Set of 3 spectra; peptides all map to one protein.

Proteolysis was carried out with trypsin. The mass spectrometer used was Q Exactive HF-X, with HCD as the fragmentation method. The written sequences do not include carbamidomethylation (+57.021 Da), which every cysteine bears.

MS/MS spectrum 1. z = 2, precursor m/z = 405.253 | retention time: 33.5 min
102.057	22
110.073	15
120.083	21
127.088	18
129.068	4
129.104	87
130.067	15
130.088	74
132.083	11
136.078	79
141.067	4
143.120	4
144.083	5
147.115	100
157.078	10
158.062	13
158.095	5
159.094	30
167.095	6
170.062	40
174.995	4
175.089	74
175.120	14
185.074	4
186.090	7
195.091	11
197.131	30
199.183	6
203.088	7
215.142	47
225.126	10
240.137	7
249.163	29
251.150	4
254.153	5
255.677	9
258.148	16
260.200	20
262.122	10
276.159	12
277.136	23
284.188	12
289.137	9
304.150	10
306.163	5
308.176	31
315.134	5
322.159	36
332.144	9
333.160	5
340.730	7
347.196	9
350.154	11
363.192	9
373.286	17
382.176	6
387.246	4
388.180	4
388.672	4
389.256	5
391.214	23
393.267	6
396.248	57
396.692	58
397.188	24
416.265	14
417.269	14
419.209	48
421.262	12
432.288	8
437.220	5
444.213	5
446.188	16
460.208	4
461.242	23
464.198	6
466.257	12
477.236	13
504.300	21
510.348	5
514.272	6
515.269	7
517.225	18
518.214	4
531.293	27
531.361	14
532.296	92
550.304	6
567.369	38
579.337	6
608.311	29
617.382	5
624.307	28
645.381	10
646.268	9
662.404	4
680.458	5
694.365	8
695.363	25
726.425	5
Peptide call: ELGHLIK
Estimated confidence: 0.99
Ion assignments: 102.057 -> a1, 110.073 -> H immonium, 129.104 -> y1-H2O, 130.088 -> y1-NH3, 147.115 -> y1, 215.142 -> a2, 225.126 -> b2-H2O, 255.677 -> y4^2+, 260.200 -> y2, 284.188 -> y5^2+, 308.176 -> int LGH, 340.730 -> y6^2+, 373.286 -> y3, 396.248 -> prec-H2O^2+, 419.209 -> b4-H2O, 421.262 -> int LGHL, 437.220 -> b4, 510.348 -> y4, 532.296 -> b5-H2O, 550.304 -> b5, 567.369 -> y5, 645.381 -> b6-H2O, 680.458 -> y6

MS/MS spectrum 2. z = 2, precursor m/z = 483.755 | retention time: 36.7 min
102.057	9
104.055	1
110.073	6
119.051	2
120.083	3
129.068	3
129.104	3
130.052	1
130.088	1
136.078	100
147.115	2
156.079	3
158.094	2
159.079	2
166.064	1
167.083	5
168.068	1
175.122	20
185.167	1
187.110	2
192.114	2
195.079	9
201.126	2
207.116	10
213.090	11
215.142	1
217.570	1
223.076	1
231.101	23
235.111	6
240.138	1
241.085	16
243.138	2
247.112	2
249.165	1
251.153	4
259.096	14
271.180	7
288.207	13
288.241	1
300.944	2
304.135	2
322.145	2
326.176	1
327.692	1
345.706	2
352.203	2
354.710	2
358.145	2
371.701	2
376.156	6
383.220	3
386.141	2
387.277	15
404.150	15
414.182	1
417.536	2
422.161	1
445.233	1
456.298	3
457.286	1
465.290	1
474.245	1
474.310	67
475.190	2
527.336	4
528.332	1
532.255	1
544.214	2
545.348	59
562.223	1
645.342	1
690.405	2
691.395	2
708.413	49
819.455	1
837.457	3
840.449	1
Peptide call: EEYASVIR
Estimated confidence: 0.99
Ion assignments: 102.057 -> a1, 136.078 -> Y immonium, 158.094 -> y1-NH3, 159.079 -> int AS, 175.122 -> y1, 187.110 -> int SV, 207.116 -> int YA-CO, 231.101 -> a2, 235.111 -> int YA, 241.085 -> b2-H2O, 259.096 -> b2, 271.180 -> y2-NH3, 288.207 -> y2, 304.135 -> int YAS-H2O, 322.145 -> int YAS, 345.706 -> y6-H2O^2+, 354.710 -> y6^2+, 387.277 -> y3, 404.150 -> b3-H2O, 422.161 -> b3, 456.298 -> y4-H2O, 457.286 -> y4-NH3, 474.310 -> y4, 475.190 -> b4-H2O, 527.336 -> y5-H2O, 545.348 -> y5, 562.223 -> b5-H2O, 690.405 -> y6-H2O, 708.413 -> y6, 837.457 -> y7

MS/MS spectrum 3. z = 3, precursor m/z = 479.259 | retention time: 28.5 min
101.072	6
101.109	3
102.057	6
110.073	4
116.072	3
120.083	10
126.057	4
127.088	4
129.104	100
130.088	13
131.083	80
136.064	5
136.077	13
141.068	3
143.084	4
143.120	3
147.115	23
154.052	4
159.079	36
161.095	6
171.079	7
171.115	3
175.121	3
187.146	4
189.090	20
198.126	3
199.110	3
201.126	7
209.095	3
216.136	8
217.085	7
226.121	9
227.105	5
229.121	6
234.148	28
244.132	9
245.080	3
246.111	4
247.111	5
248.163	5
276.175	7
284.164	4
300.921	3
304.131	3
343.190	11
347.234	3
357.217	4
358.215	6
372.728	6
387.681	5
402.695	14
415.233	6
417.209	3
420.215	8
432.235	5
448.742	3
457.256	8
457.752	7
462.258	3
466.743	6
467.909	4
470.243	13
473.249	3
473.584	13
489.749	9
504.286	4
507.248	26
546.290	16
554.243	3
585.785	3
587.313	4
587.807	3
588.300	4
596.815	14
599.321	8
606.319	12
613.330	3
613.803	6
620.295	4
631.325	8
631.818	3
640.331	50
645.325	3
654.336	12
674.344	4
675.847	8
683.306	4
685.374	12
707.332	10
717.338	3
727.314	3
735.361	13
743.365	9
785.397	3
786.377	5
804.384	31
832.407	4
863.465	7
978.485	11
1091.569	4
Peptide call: KDLFKPSEDQTK
Estimated confidence: 0.99
Ion assignments: 101.072 -> Q immonium, 101.109 -> a1, 102.057 -> E immonium, 116.072 -> y2-NH3^2+, 120.083 -> F immonium, 129.104 -> y1-H2O, 130.088 -> y1-NH3, 147.115 -> y1, 216.136 -> a2, 226.121 -> b2-H2O, 227.105 -> b2-NH3, 244.132 -> b2, 248.163 -> y2, 357.217 -> b3, 358.215 -> y3-H2O, 402.695 -> y7^2+, 466.743 -> y8^2+, 473.249 -> prec-H2O^3+, 473.584 -> prec-NH3^3+, 504.286 -> b4, 587.807 -> y10-H2O^2+, 588.300 -> y10-NH3^2+, 596.815 -> y10^2+, 620.295 -> y5, 645.325 -> b11^2+, 654.336 -> y11^2+, 707.332 -> y6, 786.377 -> y7-H2O, 804.384 -> y7

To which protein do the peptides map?
Valine--tRNA ligase (valS, A0AAW9KDL0, Carnobacterium maltaromaticum).

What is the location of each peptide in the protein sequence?
KDLFKPSEDQTK (27-38), EEYASVIR (124-131), ELGHLIK (331-337).

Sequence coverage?
3% coverage, from 27 of 881 residues.